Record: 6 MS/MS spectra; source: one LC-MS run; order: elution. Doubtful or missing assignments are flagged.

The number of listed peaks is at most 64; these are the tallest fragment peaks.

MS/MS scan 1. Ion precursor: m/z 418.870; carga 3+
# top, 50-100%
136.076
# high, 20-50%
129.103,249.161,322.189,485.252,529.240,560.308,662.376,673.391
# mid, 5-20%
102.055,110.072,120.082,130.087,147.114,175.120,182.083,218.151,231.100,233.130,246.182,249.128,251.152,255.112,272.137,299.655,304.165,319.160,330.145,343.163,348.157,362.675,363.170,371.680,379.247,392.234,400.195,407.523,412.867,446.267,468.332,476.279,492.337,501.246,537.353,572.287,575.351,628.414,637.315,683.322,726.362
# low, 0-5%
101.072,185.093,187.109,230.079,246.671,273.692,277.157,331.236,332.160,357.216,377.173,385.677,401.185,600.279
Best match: DRQEAT(-18.01)SYFR
Reliability: good, 90%
Ion assignments:
101.072,imm. Q
102.055,imm. E
120.082,imm. F
136.076,imm. Y
175.120,y1
255.112,b2-NH3
272.137,b2
319.160,y5-H2O++
322.189,y2
385.677,b7++
400.195,b3
412.867,precursor-H2O+++
485.252,y3
501.246,a4
529.240,b4
572.287,y4
600.279,b5
637.315,y5-H2O
683.322,b6
726.362,y6

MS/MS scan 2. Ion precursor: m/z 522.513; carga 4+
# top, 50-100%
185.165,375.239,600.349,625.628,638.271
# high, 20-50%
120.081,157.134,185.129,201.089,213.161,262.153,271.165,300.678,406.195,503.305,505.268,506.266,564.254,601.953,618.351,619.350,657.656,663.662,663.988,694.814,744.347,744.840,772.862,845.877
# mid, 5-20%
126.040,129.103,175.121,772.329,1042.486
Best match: VLALFSKDMLESDPQISR with a calcium ion in place of two protons (+37.947 Da) (unlocalised)
Reliability: tentative, 40%
Next best: other [tentative, 60%]
Ion assignments:
120.081,imm. F
157.134,int LA-CO
175.121,y1
185.129,int LA
185.165,a2
213.161,b2
262.153,y2
300.678,y5++
375.239,y3
503.305,y4
564.254,y14+++
600.349,y5
601.953,y15+++
625.628,y16+++
744.347,b13++
845.877,y14++

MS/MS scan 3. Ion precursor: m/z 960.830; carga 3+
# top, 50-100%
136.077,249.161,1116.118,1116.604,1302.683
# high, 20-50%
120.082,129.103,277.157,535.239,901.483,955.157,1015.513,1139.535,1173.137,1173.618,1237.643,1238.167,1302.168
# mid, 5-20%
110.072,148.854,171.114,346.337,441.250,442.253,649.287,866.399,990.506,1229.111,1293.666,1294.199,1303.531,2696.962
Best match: YLEENPTQVREYLTKNPSYIFFK selected as M+1
Reliability: good, 90%
Ion assignments:
120.082,imm. F
129.103,y1-H2O
136.077,imm. Y
249.161,a2
277.157,b2
441.250,y3
535.239,b4
649.287,b5
901.483,y7
1015.513,y8
1116.118,y18++
1173.137,y19++
1229.111,y20-NH3++
1237.643,y20++
1293.666,b21++
1302.168,y21++

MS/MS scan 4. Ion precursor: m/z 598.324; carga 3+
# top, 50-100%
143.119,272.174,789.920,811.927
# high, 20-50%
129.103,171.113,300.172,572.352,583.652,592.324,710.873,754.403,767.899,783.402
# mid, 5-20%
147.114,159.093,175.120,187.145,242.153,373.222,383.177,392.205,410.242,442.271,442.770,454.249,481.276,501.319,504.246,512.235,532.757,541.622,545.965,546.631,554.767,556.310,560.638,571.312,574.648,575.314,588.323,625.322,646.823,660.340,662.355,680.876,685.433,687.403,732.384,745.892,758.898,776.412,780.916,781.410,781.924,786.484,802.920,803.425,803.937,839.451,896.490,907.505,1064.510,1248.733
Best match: AVASVVAELETLAKPTR + a calcium ion in place of two protons (+37.947 Da) (site open)
Reliability: good, 90%
Ion assignments:
143.119,a2
171.113,b2
175.120,y1
242.153,b3
373.222,y3
410.242,b5-H2O
501.319,y4
541.622,y15+++
572.352,y5
574.648,y16+++
592.324,precursor-H2O+++
685.433,y6
710.873,b14++
767.899,y14-NH3++
776.412,y14++
786.484,y7
802.920,y15-H2O++
803.425,y15-NH3++
811.927,y15++

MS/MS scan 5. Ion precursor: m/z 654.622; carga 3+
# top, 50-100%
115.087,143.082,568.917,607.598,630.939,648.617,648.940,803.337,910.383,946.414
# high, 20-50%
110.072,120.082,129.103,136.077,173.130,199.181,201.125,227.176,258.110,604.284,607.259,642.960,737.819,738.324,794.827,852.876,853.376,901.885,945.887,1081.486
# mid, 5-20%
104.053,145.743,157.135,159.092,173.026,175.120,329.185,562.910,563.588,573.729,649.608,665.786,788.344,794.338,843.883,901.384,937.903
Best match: AADVMELLSFNEGNNSGR plus a calcium ion in place of two protons (+37.947 Da), site not determined
Reliability: tentative, 40%
Next best: other [tentative, 60%]
Ion assignments:
104.053,imm. M
115.087,a2
120.082,imm. F
143.082,b2
173.130,int LS-CO
175.120,y1
199.181,int LL-CO
201.125,int LS
227.176,int LL
258.110,b3
568.917,y15+++
604.284,y6
607.259,y16+++
607.598,y16+++ isotope
630.939,y17+++
648.617,precursor-H2O+++
648.940,precursor-NH3+++
737.819,y13++
738.324,y13++ isotope
794.338,y14-H2O++
794.827,y14-NH3++
803.337,y14++
852.876,y15++
853.376,y15++ isotope
901.384,y16-H2O++
901.885,y16-NH3++
910.383,y16++
1081.486,y10

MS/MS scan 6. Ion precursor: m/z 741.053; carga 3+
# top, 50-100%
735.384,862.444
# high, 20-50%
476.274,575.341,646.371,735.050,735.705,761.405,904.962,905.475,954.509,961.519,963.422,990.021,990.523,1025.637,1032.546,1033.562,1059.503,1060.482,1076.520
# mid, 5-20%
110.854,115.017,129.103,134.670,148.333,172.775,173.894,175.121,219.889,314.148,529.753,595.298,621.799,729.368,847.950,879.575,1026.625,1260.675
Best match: QNAVDNLDAILAVTDAVMVAR with a sodium ion in place of a proton (+21.982 Da); the site is not settled
Reliability: good, 90%
Ion assignments:
175.121,y1
314.148,b3
476.274,y4
575.341,y5
646.371,y6
735.050,precursor-H2O+++
735.384,precursor-NH3+++
761.405,y7
862.444,y8
904.962,y17++
954.509,y18++
961.519,y9
963.422,b9
990.021,y19++
990.523,y19++ isotope
1032.546,y10
1076.520,b10

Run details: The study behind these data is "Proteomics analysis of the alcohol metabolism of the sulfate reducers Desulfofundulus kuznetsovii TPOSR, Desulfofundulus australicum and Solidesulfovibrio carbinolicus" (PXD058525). Sample details: material: cells; genotype: wild type; treatment: electron donor: ethanol; dose: 20 mM; medium: sulfate basal medium with cobalt and vitamin B12; time: mid-exponential phase. Protein cleavage by trypsin. The fragmentation method was HCD, and the measurements were made on Orbitrap Exploris 480.